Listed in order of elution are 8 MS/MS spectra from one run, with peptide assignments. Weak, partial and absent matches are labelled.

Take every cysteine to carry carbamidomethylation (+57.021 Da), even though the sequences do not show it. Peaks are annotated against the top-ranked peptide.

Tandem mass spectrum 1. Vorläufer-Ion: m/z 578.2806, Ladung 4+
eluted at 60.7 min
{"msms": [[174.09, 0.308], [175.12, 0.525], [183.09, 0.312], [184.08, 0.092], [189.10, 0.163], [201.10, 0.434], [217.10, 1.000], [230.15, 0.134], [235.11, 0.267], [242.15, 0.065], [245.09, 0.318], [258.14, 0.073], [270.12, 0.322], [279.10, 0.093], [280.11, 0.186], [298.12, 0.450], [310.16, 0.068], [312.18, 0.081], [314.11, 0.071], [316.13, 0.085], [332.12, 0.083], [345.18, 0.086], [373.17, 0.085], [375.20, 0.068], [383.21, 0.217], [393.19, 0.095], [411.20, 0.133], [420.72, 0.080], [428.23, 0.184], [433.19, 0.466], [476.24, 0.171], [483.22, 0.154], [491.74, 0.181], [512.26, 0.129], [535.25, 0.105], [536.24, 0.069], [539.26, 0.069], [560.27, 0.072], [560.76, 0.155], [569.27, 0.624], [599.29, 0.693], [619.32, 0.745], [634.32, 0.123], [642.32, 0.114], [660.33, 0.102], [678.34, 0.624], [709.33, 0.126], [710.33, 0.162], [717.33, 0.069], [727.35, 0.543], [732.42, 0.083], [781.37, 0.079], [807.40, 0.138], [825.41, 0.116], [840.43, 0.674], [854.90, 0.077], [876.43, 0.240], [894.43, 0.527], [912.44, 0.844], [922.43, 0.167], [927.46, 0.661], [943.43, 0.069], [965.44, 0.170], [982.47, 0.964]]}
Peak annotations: nothing assigned
First choice: no peptide assigned

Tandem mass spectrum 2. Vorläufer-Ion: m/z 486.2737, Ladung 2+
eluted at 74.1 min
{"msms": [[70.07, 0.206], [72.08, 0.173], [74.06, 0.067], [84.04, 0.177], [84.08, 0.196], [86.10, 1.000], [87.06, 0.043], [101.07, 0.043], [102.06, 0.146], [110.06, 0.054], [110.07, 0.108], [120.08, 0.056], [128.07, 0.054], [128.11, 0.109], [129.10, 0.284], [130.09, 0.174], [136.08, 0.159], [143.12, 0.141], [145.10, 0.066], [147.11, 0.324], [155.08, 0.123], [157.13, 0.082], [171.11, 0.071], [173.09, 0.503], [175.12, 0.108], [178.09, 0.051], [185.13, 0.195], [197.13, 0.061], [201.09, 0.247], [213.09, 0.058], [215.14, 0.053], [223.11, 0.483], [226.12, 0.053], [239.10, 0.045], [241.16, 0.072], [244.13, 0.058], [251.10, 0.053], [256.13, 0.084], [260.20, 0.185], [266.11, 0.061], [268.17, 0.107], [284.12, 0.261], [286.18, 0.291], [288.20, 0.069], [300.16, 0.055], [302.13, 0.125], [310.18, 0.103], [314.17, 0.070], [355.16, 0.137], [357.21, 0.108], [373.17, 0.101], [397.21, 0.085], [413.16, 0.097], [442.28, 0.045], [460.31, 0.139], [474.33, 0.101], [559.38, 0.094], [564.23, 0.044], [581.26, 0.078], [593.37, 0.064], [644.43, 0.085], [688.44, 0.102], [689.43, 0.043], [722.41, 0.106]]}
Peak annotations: 72.08 is imm. V, 84.04 is imm. E-18, 84.08 is imm. K-17, 86.10 is imm. L/I, 101.07 is imm. Q, 102.06 is imm. E, 128.07 is a1, 129.10 is y1-18, 130.09 is y1-17, 147.11 is y1, 256.13 is a2, 260.20 is y2, 266.11 is b2-18, 284.12 is b2, 413.16 is b3, 460.31 is y4, 559.38 is y5, 581.26 is b5-18
First choice: [Delta:H(2)C(2)]-EQEVSILK
Match confidence: 0.85
Could also be: anything else [0.15]

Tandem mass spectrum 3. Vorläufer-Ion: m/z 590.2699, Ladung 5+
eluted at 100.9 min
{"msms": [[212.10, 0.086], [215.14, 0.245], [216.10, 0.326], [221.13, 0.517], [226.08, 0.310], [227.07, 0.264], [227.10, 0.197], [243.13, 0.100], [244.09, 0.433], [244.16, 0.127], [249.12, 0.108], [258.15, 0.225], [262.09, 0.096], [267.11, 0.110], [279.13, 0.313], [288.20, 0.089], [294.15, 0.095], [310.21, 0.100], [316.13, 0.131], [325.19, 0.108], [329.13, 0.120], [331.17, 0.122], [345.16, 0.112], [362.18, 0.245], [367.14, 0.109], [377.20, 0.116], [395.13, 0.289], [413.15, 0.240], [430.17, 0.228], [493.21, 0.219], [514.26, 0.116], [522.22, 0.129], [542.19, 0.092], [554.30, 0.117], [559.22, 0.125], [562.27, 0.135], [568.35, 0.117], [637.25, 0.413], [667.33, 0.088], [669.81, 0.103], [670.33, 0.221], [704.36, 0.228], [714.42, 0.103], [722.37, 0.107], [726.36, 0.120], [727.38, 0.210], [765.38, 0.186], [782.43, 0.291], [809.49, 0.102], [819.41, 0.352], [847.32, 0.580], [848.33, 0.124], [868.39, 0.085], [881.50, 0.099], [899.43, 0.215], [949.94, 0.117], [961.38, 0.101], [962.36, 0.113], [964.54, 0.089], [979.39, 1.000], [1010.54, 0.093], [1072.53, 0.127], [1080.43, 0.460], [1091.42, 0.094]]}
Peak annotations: 216.10 is a2, 226.08 is b2-18, 227.07 is b2-17, 244.09 is b2, 249.12 is y4-17^2, 258.15 is y2-18, 377.20 is y3, 413.15 is b3-17, 430.17 is b3, 514.26 is y4, 542.19 is b4-17, 559.22 is b4, 669.81 is y11^2, 726.36 is y12^2, 819.41 is y14^2, 899.43 is y15^2, 949.94 is y16^2, 1072.53 is y9
First choice: [Acetyl]-SNWEAGNTFTCSVLHEGLHNHHTEK
Match confidence: 0.35
Could also be: anything else [0.65]

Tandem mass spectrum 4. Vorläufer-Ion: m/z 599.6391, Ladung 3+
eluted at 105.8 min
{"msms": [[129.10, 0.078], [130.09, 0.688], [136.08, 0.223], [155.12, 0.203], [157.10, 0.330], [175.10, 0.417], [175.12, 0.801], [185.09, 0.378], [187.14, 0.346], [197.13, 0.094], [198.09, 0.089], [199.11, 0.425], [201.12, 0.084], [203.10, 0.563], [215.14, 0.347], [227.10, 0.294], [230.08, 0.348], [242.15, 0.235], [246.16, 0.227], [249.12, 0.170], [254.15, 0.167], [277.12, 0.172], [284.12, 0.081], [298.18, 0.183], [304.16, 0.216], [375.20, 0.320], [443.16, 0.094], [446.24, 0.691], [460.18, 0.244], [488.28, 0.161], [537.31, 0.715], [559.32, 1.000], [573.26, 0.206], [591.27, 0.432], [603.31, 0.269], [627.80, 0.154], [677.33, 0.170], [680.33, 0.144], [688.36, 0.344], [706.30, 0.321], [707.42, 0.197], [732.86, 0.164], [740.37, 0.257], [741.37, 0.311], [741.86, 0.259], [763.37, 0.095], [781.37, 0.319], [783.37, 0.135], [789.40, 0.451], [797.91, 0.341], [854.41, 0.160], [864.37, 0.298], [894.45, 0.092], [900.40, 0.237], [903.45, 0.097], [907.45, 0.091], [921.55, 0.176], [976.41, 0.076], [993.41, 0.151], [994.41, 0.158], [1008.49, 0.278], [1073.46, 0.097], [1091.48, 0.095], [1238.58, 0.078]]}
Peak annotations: 175.10 is a2, 175.12 is y1, 185.09 is b2-18, 187.14 is internal-TL-28, 197.13 is internal-TL-18, 203.10 is b2, 215.14 is internal-TL, 242.15 is internal-LQ, 298.18 is b3-18, 304.16 is y2, 375.20 is y3, 446.24 is y4, 559.32 is y5, 627.80 is y11^2, 677.33 is y12^2, 680.33 is b6, 688.36 is y6, 732.86 is y13-17^2, 741.37 is y13^2, 763.37 is b7-18, 781.37 is b7, 789.40 is y7, 797.91 is y14^2, 894.45 is b8, 903.45 is y8, 1008.49 is b9, 1238.58 is b11
First choice: TTLQVDTLNTELAAER with a sodium ion in place of a proton (+21.982 Da); the site is not settled
Match confidence: 0.90
Could also be: none close

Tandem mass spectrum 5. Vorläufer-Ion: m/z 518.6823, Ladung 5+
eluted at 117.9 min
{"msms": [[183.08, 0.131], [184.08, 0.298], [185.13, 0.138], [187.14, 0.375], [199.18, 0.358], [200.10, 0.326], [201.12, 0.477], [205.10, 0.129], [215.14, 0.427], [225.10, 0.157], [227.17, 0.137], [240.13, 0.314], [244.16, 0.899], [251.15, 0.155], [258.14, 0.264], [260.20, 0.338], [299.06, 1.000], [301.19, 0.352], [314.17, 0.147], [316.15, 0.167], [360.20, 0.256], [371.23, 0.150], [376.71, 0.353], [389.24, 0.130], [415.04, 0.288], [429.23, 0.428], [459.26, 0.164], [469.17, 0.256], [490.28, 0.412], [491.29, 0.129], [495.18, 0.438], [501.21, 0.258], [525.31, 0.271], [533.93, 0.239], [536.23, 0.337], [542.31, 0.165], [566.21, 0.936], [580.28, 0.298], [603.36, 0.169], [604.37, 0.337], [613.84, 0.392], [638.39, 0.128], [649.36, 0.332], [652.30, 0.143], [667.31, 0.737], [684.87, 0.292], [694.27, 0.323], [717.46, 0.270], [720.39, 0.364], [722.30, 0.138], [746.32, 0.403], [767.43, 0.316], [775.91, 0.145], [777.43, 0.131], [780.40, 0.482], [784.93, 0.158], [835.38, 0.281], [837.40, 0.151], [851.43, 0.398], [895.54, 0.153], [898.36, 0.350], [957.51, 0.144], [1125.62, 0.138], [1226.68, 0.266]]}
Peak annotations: 240.13 is b3-18, 258.14 is b3, 260.20 is y2, 371.23 is b4, 525.31 is y4, 613.84 is y10^2, 638.39 is y5, 649.36 is y11^2, 684.87 is y12^2, 720.39 is y13^2, 767.43 is y6, 775.91 is y14-17^2, 895.54 is y7, 1125.62 is y9, 1226.68 is y10
First choice: GISLSHQNLAQAAATTEKELHQLK as its M+1 isotope
Match confidence: 0.95
Could also be: none close

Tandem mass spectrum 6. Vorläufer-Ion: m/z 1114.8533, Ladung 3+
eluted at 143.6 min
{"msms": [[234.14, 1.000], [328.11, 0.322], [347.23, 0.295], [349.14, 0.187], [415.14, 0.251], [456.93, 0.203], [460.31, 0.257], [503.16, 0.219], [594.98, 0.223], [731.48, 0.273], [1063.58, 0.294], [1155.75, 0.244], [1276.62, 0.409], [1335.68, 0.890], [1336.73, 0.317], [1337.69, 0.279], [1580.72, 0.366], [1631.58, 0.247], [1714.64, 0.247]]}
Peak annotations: 234.14 is y2, 347.23 is y3, 460.31 is y4
First choice: EALHTTGYEM[Oxidation]SFN[Deamidated]GSPRSHYLADSDPLISK as its M+2 isotope
Match confidence: 0.60
Could also be: anything else [0.40]

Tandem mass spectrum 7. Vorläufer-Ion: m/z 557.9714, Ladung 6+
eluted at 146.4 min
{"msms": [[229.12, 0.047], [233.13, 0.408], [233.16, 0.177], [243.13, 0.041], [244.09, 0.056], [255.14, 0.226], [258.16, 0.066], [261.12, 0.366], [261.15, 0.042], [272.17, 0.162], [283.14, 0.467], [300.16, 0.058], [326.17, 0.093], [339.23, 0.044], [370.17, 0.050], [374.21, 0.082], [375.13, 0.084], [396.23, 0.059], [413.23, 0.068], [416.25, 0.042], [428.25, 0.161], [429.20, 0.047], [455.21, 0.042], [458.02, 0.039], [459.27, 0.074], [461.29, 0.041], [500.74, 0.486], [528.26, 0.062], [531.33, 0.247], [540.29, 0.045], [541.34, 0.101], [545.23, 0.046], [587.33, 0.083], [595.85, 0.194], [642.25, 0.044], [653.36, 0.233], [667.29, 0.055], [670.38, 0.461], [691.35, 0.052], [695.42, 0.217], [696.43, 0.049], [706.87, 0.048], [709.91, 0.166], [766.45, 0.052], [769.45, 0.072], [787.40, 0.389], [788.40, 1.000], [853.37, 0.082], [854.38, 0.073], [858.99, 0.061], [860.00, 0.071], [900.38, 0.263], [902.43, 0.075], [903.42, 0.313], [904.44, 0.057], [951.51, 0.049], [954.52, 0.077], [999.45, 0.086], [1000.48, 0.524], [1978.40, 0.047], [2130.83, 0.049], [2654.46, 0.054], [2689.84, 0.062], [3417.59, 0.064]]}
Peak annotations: 255.14 is y2-17, 272.17 is y2, 283.14 is internal-PGQ, 370.17 is internal-SPGQ, 375.13 is internal-MEN, 396.23 is internal-PGQI, 428.25 is b4, 429.20 is internal-GELE, 531.33 is y9^2, 541.34 is b5, 595.85 is y10^2, 653.36 is y11^2, 670.38 is b6, 695.42 is y6, 709.91 is y12^2, 766.45 is y13^2, 769.45 is b7, 858.99 is y15^2, 954.52 is b9
First choice: KIGELEVGQMENISPGQIIDEPIRPVNIPR as its M+1 isotope
Match confidence: 0.85
Could also be: anything else [0.15]

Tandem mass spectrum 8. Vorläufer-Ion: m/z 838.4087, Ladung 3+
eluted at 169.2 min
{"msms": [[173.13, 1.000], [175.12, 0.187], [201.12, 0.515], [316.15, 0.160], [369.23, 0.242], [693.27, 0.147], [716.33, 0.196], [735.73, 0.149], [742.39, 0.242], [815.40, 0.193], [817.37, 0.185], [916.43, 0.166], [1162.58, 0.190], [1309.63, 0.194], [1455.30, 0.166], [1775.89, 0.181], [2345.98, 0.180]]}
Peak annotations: 173.13 is a2, 201.12 is b2, 316.15 is b3, 817.37 is y6, 916.43 is y7, 1162.58 is y9, 1309.63 is y10, 1775.89 is y14
First choice: SLDADYAPLQQFFVVMEHCLK as its M+2 isotope
Match confidence: 0.90
Could also be: none close

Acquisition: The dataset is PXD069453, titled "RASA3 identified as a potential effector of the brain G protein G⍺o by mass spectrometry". The sample analysed here came from Mus musculus. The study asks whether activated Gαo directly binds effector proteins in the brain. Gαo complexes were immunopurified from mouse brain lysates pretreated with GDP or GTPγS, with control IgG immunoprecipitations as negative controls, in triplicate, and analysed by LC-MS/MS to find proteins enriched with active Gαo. Sample conditions: material: whole brain lysate immunoprecipitate; treatment: control IgG IP; extract: gel plug in-gel tryptic digest. For digestion, trypsin was used. MS instrument: Q Exactive Plus | fragmentation: HCD.